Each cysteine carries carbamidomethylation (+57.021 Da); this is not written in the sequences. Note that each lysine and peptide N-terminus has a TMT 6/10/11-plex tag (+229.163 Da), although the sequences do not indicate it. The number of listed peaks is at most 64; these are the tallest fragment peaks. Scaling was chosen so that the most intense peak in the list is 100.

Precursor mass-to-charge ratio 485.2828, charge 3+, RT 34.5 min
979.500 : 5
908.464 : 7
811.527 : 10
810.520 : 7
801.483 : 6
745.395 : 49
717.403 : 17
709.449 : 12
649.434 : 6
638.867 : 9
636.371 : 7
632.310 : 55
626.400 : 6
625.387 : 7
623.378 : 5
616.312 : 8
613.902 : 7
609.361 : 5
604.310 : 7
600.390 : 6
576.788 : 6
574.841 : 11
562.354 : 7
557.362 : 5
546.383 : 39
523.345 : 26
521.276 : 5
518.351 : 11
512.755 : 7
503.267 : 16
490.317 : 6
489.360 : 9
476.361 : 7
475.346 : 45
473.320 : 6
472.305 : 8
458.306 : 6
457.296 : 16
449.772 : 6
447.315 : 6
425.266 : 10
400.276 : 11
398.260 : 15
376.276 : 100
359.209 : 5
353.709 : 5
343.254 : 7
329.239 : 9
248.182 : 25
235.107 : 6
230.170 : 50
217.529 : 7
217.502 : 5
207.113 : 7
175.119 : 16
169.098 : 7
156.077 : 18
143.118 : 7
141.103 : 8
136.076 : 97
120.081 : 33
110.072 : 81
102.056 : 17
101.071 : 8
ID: GTDELYAVK
Conf.: 99%
Modifications: only the fixed ones
Elemental formula: C60[13C]8H110N12[15N]2O20
Theoretical neutral mass: 1452.8230 Da
Matched intensity: 50%
Residues whose order the peaks leave open: G1-D3
Peaks accounted for:
979.500 : 5 <b7>
908.464 : 7 <b6>
811.527 : 10 <unknown>
810.520 : 7 <unknown>
801.483 : 6 <unknown>
745.395 : 49 <b5>
717.403 : 17 <a5>
709.449 : 12 <y4>
649.434 : 6 <unknown>
638.867 : 9 <unknown>
636.371 : 7 <unknown>
632.310 : 55 <b4>
626.400 : 6 <unknown>
625.387 : 7 <unknown>
623.378 : 5 <unknown>
616.312 : 8 <unknown>
613.902 : 7 <unknown>
609.361 : 5 <unknown>
604.310 : 7 <unknown>
600.390 : 6 <unknown>
576.788 : 6 <unknown>
574.841 : 11 <unknown>
562.354 : 7 <unknown>
557.362 : 5 <unknown>
546.383 : 39 <y3>
523.345 : 26 <unknown>
521.276 : 5 <unknown>
518.351 : 11 <unknown>
512.755 : 7 <unknown>
503.267 : 16 <b3>
490.317 : 6 <unknown>
489.360 : 9 <unknown>
476.361 : 7 <unknown>
475.346 : 45 <y2>
473.320 : 6 <unknown>
472.305 : 8 <unknown>
458.306 : 6 <unknown>
457.296 : 16 <unknown>
449.772 : 6 <unknown>
447.315 : 6 <unknown>
425.266 : 10 <unknown>
400.276 : 11 <unknown>
398.260 : 15 <unknown>
376.276 : 100 <y1>
359.209 : 5 <unknown>
353.709 : 5 <unknown>
343.254 : 7 <unknown>
329.239 : 9 <unknown>
248.182 : 25 <unknown>
235.107 : 6 <int(YA)>
230.170 : 50 <whole tag>
217.529 : 7 <unknown>
217.502 : 5 <unknown>
207.113 : 7 <int(YA-CO)>
175.119 : 16 <unknown>
169.098 : 7 <unknown>
156.077 : 18 <unknown>
143.118 : 7 <unknown>
141.103 : 8 <unknown>
136.076 : 97 <imm(Y)>
120.081 : 33 <unknown>
110.072 : 81 <unknown>
102.056 : 17 <imm(E)>
101.071 : 8 <unknown>

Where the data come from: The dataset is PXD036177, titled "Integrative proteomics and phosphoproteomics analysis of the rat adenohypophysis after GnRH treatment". Sample origin: Rattus norvegicus. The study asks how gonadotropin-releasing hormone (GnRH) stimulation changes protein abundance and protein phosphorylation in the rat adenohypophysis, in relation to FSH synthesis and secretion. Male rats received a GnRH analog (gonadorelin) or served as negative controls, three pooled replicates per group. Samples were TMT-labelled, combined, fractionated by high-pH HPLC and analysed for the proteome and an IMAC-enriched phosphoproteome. Recorded for this sample: material: adenohypophysis; multiplexed conditions: negative control and GnRH (gonadorelin) treated. Protease for the digest: trypsin. Acquisition: HCD on Q Exactive HF.